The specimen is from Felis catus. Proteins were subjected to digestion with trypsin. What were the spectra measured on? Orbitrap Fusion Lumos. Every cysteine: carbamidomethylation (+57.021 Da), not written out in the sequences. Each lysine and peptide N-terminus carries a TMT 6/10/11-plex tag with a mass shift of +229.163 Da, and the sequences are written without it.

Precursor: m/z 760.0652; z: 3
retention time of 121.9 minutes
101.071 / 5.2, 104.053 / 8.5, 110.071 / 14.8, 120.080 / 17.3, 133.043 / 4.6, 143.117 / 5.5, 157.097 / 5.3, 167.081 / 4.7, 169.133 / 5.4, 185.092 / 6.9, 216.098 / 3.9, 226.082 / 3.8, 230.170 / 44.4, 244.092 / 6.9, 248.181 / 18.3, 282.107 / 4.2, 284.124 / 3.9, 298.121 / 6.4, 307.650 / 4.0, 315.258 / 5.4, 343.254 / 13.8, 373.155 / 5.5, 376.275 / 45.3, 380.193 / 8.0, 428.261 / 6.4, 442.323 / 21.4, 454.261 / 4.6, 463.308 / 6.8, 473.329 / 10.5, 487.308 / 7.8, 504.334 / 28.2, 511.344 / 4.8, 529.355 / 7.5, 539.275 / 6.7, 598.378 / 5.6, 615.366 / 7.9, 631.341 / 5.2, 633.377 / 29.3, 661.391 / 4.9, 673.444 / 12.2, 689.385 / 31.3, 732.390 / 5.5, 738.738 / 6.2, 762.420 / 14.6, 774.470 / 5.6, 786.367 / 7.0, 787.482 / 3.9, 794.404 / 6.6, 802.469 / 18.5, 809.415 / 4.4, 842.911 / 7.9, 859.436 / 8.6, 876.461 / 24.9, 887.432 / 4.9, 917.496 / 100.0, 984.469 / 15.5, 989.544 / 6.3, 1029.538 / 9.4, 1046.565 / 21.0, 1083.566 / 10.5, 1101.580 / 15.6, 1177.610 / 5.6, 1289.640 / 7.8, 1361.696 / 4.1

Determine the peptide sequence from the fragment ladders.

Precursor m/z = 760.0652, charge = 3+, neutral mass = 2277.174 Da.

Here is the y series, read from the C-terminus and starting from water plus a proton (19.018):
y1 376.275: +357.257 = K(+229.16)
y2 504.334: +128.059 = Q
y3 633.377: +129.043 = E
y4 762.420: +129.043 = E
y5 876.461: +114.041 = N
y6 989.544: +113.083 = L/I
y7 1046.565: +57.021 = G
y8 1177.610: +131.045 = M
y10 1361.696: +184.086 = tentatively P + S, order unknown
The gap from the last y ion to the whole peptide (MH+) is 916.49, which corresponds to an unread stretch

In the b series, reading runs from the N-terminus and begins at a proton (1.007):
b1 343.254: +342.247 = L/I with the terminal +229.16
b2 442.323: +99.069 = V
b3 529.355: +87.032 = S
b4 689.385: +160.030 = C(+57.02)
b5 802.469: +113.084 = L/I
b6 917.496: +115.027 = D
b8 1101.580: +184.084 = tentatively P + S, order unknown
b10 1289.640: +188.060 = tentatively G + M, or S + T, order unknown

The steps fix LVSCLD<184.084>MGLNEEQK, where a mass stands for residues that they leave open. Read L as L or I.

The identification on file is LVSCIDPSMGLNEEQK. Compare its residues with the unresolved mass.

184.084 = PS (calculated 184.085)
Whole peptide: calculated 2277.175 Da, measured 2277.174.

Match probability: 0.99
Assignments: {"101.071": "imm(Q)", "104.053": "imm(M)", "133.043": "imm(C(cam))", "157.097": "internal PS-CO", "167.081": "internal PS-H2O", "185.092": "internal PS", "216.098": "internal NE-CO", "226.082": "internal NE-H2O", "230.170": "whole tag", "244.092": "internal NE", "315.258": "a1", "343.254": "b1", "373.155": "internal PSMG", "376.275": "y1", "442.323": "b2", "487.308": "y2-NH3", "504.334": "y2", "511.344": "b3-H2O", "529.355": "b3", "615.366": "y3-H2O", "633.377": "y3", "661.391": "a4", "689.385": "b4", "762.420": "y4", "774.470": "a5", "802.469": "b5", "859.436": "y5-NH3", "876.461": "y5", "917.496": "b6", "989.544": "y6", "1029.538": "y7-NH3", "1046.565": "y7", "1083.566": "b8-H2O", "1101.580": "b8", "1177.610": "y8", "1289.640": "b10", "1361.696": "y10"}